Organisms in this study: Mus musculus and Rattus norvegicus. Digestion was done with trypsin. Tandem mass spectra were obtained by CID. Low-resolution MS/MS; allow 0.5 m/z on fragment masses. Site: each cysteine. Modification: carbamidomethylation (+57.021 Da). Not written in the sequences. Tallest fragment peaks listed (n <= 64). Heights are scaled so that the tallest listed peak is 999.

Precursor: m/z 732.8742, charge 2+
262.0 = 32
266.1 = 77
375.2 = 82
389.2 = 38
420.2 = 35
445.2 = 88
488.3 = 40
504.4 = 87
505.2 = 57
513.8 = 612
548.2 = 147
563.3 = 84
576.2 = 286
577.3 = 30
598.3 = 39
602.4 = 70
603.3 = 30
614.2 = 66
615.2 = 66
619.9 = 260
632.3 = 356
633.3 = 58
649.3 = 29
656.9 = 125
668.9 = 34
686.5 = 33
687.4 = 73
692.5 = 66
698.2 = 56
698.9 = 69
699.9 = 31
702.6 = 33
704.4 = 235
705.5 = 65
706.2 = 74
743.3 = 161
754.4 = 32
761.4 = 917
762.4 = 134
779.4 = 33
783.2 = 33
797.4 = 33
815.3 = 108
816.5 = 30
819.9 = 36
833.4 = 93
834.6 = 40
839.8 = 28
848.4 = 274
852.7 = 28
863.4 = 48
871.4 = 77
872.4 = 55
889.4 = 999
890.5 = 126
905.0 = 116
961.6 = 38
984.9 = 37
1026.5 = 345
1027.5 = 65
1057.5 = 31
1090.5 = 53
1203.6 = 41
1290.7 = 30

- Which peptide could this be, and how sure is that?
  * [Gln->pyro-Glu]-QDLVHKEQELSR (99%)

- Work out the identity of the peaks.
  y2 = 262.0, y3 = 375.2, y4 = 504.4, y5 = 632.3, y6 = 761.4, y7 = 889.4, y7++ = 445.2, y8 = 1026.5, y8++ = 513.8, y9++ = 563.3, y10++ = 619.9, b5 = 576.2, b6 = 704.4, b7 = 833.4, b8 = 961.6, b9 = 1090.5, b10 = 1203.6, b11 = 1290.7, y5-H2O = 614.2, y5-NH3 = 615.2, y6-H2O = 743.3, y7-H2O = 871.4, b6-H2O = 686.5, b7-H2O = 815.3, a5 = 548.2, b5 M+1 = 577.3, y5 M+1 = 633.3, b6 M+1 = 705.5, y6 M+1 = 762.4, b7-H2O M+1 = 816.5, b7 M+1 = 834.6, y7 M+1 = 890.5, y8 M+1 = 1027.5

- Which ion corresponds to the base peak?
  That's y7 at m/z 889.4, in other words the last 7 residues (KEQELSR), charge 1+.

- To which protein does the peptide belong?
  F-box only protein 41 (Fbxo41, Q6NS60, Mus musculus), residues 286 to 297; number of other genes with the same peptide: 1.

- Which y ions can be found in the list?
  y2, y3, y4, y5, y6, y7, y8, y9 and y10.